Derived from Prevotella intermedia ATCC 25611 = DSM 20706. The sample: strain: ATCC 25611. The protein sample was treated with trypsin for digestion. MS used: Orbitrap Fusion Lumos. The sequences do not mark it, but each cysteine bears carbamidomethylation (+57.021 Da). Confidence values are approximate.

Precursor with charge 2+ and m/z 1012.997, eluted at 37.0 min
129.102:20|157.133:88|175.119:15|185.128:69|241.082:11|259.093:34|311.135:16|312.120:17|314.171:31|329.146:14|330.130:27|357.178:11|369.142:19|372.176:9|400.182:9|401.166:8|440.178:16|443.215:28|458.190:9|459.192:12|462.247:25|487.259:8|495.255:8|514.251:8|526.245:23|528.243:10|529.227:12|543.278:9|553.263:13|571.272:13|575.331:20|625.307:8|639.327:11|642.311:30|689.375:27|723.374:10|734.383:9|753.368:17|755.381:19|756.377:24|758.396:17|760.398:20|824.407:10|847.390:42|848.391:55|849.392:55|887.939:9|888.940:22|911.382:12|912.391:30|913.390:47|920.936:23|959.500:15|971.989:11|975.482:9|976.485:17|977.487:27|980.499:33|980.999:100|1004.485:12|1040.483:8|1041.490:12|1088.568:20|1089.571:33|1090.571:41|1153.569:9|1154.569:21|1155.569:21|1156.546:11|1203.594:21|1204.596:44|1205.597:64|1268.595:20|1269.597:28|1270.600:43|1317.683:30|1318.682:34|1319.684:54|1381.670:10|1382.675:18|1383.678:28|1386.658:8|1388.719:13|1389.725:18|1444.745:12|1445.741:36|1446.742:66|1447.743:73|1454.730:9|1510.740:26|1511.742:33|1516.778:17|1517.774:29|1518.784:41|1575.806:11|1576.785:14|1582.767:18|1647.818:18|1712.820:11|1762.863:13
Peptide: none found
Precursor neutral mass: 2023.979 Da